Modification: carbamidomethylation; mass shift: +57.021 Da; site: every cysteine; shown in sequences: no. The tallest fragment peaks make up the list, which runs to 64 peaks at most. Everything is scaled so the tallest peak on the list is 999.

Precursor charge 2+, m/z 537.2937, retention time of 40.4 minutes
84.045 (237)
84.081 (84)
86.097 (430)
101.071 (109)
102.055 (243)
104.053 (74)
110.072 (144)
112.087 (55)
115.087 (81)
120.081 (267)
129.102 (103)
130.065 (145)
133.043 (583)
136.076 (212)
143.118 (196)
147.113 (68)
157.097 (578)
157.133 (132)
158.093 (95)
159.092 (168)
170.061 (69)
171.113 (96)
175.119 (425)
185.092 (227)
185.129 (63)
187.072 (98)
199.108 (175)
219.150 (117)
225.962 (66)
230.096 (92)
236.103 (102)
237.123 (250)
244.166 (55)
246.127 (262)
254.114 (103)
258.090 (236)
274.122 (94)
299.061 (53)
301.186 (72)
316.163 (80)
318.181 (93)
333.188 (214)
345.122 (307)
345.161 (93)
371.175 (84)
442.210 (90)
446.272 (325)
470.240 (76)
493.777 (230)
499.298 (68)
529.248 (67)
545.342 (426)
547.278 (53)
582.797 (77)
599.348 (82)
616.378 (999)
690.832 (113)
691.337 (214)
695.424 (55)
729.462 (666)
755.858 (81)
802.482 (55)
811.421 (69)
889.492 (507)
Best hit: SPCLAVLGTR - very high, 99%
Molecular formula: C45H80N14O14S
Monoisotopic mass: 1072.5699 Da
Precursor error: +2.7 ppm
Cleavages seen: 8 of 9
Measured neutral mass: 1072.573 Da
Termini: one end was not made by the enzyme
Order not fixed by the main ion series: G8-T9
What each peak is:
ion	m/z
y1	175.12
y3	333.19
y4	446.27
y5	545.34
y6	616.38
y7	729.46
y8	889.49
y9^2	493.78
b2	185.09
b3	345.12
b5	529.25
y1-NH3	158.09
y3-NH3	316.16
y6-NH3	599.35
a2	157.10
internal AV-CO	143.12
internal LA-CO	157.13
internal AV	171.11
internal LA	185.13
internal PC-CO	230.10
internal CL-CO	246.13
internal PC	258.09
internal CL	274.12
internal CLA	345.16
internal PCL	371.18
internal PCLA	442.21
Imm-L/I	86.10
Imm-R-NH3	112.09
Imm-C(cam)	133.04

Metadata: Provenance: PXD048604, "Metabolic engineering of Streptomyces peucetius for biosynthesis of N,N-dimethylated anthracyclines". Origin (species): Streptomyces peucetius subsp. caesius. Digestion: trypsin. Instrument: Q Exactive HF; fragmentation: HCD.